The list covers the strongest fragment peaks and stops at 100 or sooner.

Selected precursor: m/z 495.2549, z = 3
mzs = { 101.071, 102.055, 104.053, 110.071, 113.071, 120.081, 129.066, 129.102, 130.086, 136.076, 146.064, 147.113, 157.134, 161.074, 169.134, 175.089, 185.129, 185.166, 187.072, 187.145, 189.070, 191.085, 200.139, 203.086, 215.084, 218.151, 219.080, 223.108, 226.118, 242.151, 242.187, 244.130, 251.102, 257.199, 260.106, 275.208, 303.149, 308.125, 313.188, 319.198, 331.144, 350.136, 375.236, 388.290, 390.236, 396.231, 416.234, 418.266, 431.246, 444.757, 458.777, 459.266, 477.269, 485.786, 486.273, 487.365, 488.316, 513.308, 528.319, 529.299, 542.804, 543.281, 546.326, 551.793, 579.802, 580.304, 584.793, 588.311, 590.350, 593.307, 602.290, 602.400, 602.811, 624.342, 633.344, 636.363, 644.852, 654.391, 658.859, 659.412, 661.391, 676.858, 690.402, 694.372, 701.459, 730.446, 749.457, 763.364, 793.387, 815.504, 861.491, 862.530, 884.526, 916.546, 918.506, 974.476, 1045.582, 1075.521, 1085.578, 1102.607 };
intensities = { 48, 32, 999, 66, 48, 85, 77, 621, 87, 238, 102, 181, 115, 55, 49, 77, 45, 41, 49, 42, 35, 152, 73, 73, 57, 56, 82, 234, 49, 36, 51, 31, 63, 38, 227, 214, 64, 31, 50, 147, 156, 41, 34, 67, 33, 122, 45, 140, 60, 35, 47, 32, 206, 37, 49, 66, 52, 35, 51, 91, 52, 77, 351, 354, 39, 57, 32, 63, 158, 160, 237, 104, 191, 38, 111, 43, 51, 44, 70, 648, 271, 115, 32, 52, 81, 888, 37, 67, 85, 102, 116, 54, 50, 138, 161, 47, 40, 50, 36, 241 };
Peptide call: MSYGETNVDVIKK (confidence 0.50); or MSYGETNVDVLKK (confidence 0.50)
Measured neutral mass: 1482.743 Da
Ion assignments (first sequence):
104.053 immonium M
129.102 y1-H2O
1102.607 y10
136.076 immonium Y
275.208 y2
147.113 y1
191.085 a2
916.546 y8
676.858 y12²⁺
633.344 y11²⁺
815.504 y7
130.086 y1-NH3
219.080 b2
701.459 y6
388.290 y3
487.365 y4
542.804 y10-H2O²⁺
458.777 y8²⁺
350.136 internal-YGE
1045.582 y9
624.342 y11-H2O²⁺
257.199 y2-H2O
1085.578 y10-NH3
102.055 immonium E
308.125 internal-SYG

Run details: Organisms in this study: Nitratidesulfovibrio vulgaris str. Hildenborough and Methanococcus maripaludis S2. Sample details: treatment: monoculture; material: whole cells; medium: CCMA medium, anaerobic, 37 °C; time: stationary phase. The protease here was trypsin. The measurements used Orbitrap Exploris 480 as the mass spectrometer and HCD for fragmentation.